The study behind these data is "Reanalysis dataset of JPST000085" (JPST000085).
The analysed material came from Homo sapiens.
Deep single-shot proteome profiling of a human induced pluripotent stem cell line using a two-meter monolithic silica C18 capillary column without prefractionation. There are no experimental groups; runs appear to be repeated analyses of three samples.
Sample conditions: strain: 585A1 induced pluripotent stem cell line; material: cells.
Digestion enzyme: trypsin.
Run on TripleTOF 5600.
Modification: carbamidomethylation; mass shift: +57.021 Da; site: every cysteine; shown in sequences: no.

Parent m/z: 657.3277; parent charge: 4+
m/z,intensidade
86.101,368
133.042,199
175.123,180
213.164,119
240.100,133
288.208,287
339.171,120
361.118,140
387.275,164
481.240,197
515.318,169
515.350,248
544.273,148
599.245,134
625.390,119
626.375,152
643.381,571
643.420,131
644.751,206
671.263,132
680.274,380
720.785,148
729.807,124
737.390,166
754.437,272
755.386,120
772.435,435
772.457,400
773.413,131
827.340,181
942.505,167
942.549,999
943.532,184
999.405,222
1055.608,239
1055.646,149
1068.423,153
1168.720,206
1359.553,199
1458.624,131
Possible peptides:
#1 TLHEWCDGCEAVLLGIEQQVLR, very strong, 99%
Mods: only the fixed ones | Formula: C113H180N32O36S2 | Matched intensity: 62% | Source protein: COP9 signalosome complex subunit 7b (COPS7B, Q9H9Q2) | Protein's organism: Homo sapiens | Order not shown by the fragments: T1-E4, W5-C6, D7-G8, C9-E10, G15-I16
Matched peaks:
- immonium C(cam), 133.042
- y1, 175.123
- y2, 288.208
- internal CEA, 361.118
- y3, 387.275
- b4, 481.240
- y11-H2O^2+, 625.390
- y5-NH3, 626.375
- y5, 643.381
- b10^2+, 644.751
- b11-H2O^2+, 671.263
- b11^2+, 680.274
- b12-H2O^2+, 720.785
- b12^2+, 729.807
- y6-H2O, 754.437
- y6, 772.435
- b6, 827.340
- y8, 942.549
- b8, 999.405
- y9, 1055.608
- y10, 1168.720